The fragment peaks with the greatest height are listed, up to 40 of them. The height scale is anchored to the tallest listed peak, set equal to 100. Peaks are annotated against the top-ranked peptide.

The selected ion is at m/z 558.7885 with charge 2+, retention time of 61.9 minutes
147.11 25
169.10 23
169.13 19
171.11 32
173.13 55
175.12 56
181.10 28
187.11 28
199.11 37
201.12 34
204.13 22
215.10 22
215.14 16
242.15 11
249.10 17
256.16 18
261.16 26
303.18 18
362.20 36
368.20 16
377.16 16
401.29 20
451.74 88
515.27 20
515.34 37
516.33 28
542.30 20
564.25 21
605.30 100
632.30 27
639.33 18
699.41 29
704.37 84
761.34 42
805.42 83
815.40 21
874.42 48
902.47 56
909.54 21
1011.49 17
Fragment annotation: 147.11 is y1 +K, 204.13 is y2 +G, 261.16 is y3 +G, 362.20 is y4 +T, 605.30 is y6 +GW, 704.37 is y7 +V, 805.42 is y8 +T, 902.47 is y9 +P, 451.74 is y9++, 215.10 is b2 +VD, 187.11 is a2, 171.11 is internal-PT-CO, 173.13 is internal-TV-CO, 181.10 is internal-PT-H2O, 199.11 is internal-PT, 201.12 is internal-TV
Match: VDPTVGWTGGK (0.99)
Modifications: none
Elemental formula: C50H77N13O16
Calculated monoisotopic mass: 1115.5611 Da
Mass error: +1.2 ppm
Share of listed intensity explained: 57%
Backbone bonds with an ion: 8 of 10
Measured neutral mass: 1115.562 Da

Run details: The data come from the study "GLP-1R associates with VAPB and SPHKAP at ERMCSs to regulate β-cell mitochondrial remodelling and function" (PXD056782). Sample from Rattus norvegicus. Recorded for this sample: material: beta cell line (insulinoma cells); extract: anti-FLAG co-immunoprecipitate, on-bead tryptic digest. Protease for the digest: trypsin. Mass spectrometer: Q Exactive. Fragmentation method: HCD.